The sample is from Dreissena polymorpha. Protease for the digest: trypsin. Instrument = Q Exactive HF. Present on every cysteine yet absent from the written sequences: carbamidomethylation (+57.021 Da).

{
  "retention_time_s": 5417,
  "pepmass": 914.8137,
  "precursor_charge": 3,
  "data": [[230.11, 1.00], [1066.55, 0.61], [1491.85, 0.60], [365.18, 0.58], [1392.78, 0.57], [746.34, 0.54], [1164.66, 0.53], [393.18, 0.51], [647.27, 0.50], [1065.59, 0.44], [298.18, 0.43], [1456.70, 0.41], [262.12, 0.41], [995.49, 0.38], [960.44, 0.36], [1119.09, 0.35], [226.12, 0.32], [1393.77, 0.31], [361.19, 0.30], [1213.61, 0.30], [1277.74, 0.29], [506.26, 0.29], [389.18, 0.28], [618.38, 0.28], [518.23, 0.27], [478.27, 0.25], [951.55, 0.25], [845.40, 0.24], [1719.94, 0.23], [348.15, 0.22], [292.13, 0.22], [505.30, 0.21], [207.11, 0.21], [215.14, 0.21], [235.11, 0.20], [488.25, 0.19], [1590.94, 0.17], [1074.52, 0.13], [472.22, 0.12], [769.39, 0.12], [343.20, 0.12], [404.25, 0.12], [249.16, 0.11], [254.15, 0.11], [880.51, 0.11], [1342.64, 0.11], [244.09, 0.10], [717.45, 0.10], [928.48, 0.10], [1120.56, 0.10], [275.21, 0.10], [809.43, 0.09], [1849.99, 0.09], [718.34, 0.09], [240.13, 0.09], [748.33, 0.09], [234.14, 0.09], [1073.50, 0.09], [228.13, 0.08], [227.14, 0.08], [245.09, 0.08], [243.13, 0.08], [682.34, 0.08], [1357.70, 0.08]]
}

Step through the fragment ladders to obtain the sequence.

A neutral mass of 2741.419 Da follows from the precursor at m/z 914.8137 with charge 3+.

Here is the y series, read from the C-terminus and starting from water plus a proton (19.018):
y2 275.21: +256.19 = a mass that would fit K + K
y3 404.25: +129.04 = E
y4 505.30: +101.05 = T
y5 618.38: +113.08 = L/I
y6 717.45: +99.07 = V
y7 880.51: +163.06 = Y
y8 951.55: +71.04 = A
y9 1065.59: +114.04 = N
y10 1164.66: +99.07 = V
y11 1277.74: +113.08 = L/I
y12 1392.78: +115.04 = D
y13 1491.85: +99.07 = V
From the final y ion to the full peptide (MH+): 1250.58 = an open gap

b-ion ladder, read starting at the N-terminus, from a single proton (1.007):
b? 230.11: +229.10 = perhaps Q + T (order unknown)
b? 393.18: +163.07 = Y
b? 506.26: +113.08 = L/I

b 506.26 plus y 1491.85 differs from the neutral mass plus two protons by 745.32 = an open gap

What the steps support is [gap 229.10]YL[gap 745.32]VDLVNAYVLTE[gap 256.19]; they leave the rest open. Each L may be isoleucine.

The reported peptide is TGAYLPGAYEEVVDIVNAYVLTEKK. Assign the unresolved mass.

- TGA: calculated 229.106, observed 229.10
- PGAYEEV: calculated 745.328, observed 745.32
- KK: calculated 256.190, observed 256.19
Calculated mass 2741.416 Da; observed 2741.419 Da.

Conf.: confident
Marked peaks: b3 230.11; y13 1491.85; a4 365.18; y12 1392.78; y10 1164.66; b4 393.18; int(PGAYEE) 647.27; y9 1065.59; y20^2 1119.09; int(PGA) 226.12; y11 1277.74; b5 506.26; int(PGAY) 389.18; y5 618.38; int(PGAYE) 518.23; a5 478.27; y8 951.55; y15 1719.94; int(GAY) 292.13; y4 505.30; b5-H2O 488.25; y14 1590.94; y3 404.25; y7 880.51; y6 717.45; y2 275.21